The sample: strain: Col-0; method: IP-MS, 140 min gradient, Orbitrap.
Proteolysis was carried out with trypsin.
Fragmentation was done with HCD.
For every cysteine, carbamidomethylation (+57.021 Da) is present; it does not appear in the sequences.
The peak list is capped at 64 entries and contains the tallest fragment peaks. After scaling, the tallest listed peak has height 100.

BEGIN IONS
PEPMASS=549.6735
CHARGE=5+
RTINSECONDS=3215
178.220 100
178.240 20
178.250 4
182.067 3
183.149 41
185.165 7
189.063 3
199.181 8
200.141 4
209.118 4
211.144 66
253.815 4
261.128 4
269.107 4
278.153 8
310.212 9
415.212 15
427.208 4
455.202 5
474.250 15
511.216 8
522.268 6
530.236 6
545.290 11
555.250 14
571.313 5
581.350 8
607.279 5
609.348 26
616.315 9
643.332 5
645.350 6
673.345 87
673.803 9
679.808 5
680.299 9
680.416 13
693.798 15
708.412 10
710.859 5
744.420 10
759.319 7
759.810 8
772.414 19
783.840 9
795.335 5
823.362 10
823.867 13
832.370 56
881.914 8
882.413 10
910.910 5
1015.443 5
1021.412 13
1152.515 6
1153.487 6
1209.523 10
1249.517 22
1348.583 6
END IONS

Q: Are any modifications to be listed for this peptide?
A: Yes, the peptide is modified: oxidation on M3.

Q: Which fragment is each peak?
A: y2 +MK (278.153) | y3 +H (415.212) | y4 +D (530.236) | y5 +I (643.332) | y8 +EQD (1015.443) | y9 +H (1152.515) | y10 +G (1209.523) | y11++ +H (673.803) | y13++ +GY (783.840) | y14++ +P (832.370) | y14+++ (555.250) | y15++ +V (881.914) | b3++ +RIM[Oxidation] (209.118) | b4 +G (474.250) | b5 +A (545.290) | b6 +A (616.315) | b7 +G (673.345) | b8 +V (772.414) | y2-NH3 (261.128) | y14-H2O++ (823.362) | y14-NH3++ (823.867) | b8-CH4SO (708.412) | b13-H2O++ (609.348) | a7 (645.350) | a8 (744.420) | PL-CO internal (183.149) | PL internal (211.144) | HM internal (269.107) | VPL internal (310.212) | PGYH internal (455.202) | y15++ M+1 (882.413)

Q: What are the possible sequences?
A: RIM[Oxidation]GAAGVPLVPGYHGHEQDIDHMK (secure, 99%)

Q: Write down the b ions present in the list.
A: b3, b4, b5, b6, b7 and b8.